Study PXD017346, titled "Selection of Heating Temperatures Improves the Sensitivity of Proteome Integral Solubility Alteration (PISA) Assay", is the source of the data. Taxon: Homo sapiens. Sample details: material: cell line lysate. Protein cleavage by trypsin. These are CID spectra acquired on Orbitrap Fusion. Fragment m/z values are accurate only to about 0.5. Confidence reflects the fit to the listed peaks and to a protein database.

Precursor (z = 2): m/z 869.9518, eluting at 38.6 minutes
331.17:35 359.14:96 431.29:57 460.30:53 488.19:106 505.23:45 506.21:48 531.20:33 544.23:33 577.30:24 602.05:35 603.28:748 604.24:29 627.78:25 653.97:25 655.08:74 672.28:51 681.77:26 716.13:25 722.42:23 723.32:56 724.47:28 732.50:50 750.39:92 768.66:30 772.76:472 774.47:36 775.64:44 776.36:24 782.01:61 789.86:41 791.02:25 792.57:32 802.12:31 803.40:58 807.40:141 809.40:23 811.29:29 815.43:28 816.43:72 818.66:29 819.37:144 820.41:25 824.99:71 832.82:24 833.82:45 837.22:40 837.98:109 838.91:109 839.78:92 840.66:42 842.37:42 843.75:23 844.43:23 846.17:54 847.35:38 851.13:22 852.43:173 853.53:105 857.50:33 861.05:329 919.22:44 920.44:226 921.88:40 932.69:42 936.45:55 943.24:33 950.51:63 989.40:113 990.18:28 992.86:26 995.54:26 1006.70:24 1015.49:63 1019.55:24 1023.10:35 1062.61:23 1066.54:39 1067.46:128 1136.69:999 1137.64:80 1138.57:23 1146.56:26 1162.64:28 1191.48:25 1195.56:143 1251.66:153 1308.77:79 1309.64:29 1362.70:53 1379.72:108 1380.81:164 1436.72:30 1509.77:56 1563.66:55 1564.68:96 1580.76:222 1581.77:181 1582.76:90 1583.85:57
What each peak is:
431.29: y4
544.23: y5
672.28: y6
819.37: y7
989.40: y9
1136.69: y10
1251.66: y11
1380.81: y12
359.14: b1
488.19: b2
603.28: b3
750.39: b4
807.40: b5
920.44: b6
1067.46: b7
1195.56: b8
1308.77: b9
1379.72: b10
1436.72: b11
1564.68: b12
331.17: a1
460.30: a2
722.42: a4
861.05: precursor-H2O++
604.24: b3 isotope
820.41: y7 isotope
1137.64: y10 isotope
1309.64: b9 isotope
ID: [+229.1629]-EEDFGLFQLAGQR
Confidence in the match: 99%
Alternative assignments: none in contention
PTMs: a TMT 6/10/11-plex tag on the N-terminus
Chemical formula: C75[13C]4H120N19[15N]O24
Calculated mass: 1737.8889 Da
Precursor mass error: +0.1 ppm
Cleavages seen: 12 of 12
From protein: Glomulin (GLMN, Q92990)
Species: Homo sapiens
Precursor neutral mass: 1737.889 Da
Residues whose order the peaks leave open: none